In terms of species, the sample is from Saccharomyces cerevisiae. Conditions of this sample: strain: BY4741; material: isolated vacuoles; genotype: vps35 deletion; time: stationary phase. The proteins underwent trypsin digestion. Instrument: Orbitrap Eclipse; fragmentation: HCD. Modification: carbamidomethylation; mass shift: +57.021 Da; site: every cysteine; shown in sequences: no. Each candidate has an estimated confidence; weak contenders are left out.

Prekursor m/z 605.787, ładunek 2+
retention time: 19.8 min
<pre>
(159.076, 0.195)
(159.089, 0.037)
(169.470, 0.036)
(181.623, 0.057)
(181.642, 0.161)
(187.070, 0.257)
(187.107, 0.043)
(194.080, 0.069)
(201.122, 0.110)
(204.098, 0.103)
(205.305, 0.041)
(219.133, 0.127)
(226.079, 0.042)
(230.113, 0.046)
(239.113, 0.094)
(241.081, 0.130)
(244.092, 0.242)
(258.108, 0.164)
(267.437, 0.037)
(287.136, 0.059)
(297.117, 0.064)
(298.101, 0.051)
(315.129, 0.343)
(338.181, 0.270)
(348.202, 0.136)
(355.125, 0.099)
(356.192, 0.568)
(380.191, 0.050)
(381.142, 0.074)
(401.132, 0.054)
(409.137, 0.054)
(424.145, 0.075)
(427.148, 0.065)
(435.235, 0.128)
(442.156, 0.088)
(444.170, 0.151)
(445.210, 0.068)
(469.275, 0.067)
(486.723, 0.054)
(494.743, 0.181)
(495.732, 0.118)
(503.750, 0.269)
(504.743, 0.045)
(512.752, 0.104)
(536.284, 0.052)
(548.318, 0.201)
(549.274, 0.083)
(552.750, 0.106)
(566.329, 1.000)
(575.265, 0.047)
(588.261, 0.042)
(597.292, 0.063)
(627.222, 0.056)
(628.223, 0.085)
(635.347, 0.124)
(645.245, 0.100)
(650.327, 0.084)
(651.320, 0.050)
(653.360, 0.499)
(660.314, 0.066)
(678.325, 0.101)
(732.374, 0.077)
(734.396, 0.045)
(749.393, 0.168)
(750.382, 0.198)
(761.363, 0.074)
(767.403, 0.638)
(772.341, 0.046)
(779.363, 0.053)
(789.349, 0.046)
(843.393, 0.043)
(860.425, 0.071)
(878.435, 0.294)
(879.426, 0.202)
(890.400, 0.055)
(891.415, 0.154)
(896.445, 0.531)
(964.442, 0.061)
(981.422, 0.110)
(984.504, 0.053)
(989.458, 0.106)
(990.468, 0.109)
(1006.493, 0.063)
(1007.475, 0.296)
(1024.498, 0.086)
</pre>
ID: ADQENSPLHTV
Reliability: very high, 99%
Also possible: none close
Formula: C50H79N15O20; Calculated mass: 1209.5626 Da; Bonds covered: 8 of 10; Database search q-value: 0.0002; Measured neutral mass: 1209.559 Da; Stretches of unproven order: A1-D2, T10-V11
Peaks accounted for:
  159.076 a2
  187.070 b2
  201.122 y2-H2O
  219.133 y2
  230.113 int. QE-CO
  239.113 int. HT
  244.092 int. DQ
  258.108 int. QE
  287.136 a3
  297.117 b3-H2O
  298.101 b3-NH3
  315.129 b3
  338.181 y3-H2O
  348.202 int. PLH
  356.192 y3
  427.148 b4-NH3
  435.235 int. SPLH
  444.170 b4
  469.275 y4
  503.750 y9-H2O++
  512.752 y9++
  548.318 y5-H2O
  566.329 y5
  628.223 b6-NH3
  635.347 y6-H2O
  645.245 b6
  653.360 y6
  749.393 y7-H2O
  750.382 y7-NH3
  767.403 y7
  878.435 y8-H2O
  896.445 y8
  1006.493 y9-H2O
  1007.475 y9-NH3
  1024.498 y9